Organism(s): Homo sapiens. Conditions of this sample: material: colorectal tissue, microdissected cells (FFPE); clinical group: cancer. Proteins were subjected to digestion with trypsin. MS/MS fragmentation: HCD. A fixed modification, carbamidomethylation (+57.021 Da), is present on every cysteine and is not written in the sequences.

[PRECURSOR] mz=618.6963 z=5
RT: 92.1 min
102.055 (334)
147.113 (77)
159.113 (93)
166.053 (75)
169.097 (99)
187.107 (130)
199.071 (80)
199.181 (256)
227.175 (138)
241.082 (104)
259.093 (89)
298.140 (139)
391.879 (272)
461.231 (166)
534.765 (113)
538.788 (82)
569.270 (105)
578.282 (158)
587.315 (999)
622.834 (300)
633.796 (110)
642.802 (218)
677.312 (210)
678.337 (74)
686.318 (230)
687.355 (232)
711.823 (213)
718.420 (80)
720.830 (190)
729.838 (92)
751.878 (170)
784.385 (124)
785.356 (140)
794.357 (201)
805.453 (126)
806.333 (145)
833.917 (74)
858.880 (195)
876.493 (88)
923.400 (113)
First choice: RVIGQDHDFSESSEEEAPAEASSGALRSK
Conf.: 99%
Molecular formula: C127H201N39O51
Explained intensity: 79%
Organism: Homo sapiens
Observed mass: 3088.445 Da
Order not shown by the fragments: R1-D8, A19-E20, S23-S28
Fragment ions:
102.055  Imm-E
147.113  y1
169.097  internal-AP
241.082  internal-EE-H2O
259.093  internal-EE
298.140  internal-EAP
391.879  y12+++
461.231  b8++
534.765  b9++
538.788  y11++
569.270  b10-H2O++
578.282  b10++
587.315  y12++
622.834  y13++
633.796  b11-H2O++
642.802  b11++
677.312  b12-H2O++
686.318  b12++
687.355  y14++
718.420  y7
720.830  b13-H2O++
729.838  b13++
751.878  y15++
785.356  b14-H2O++
794.357  b14++
805.453  y8
858.880  b15++
876.493  y9
923.400  b16++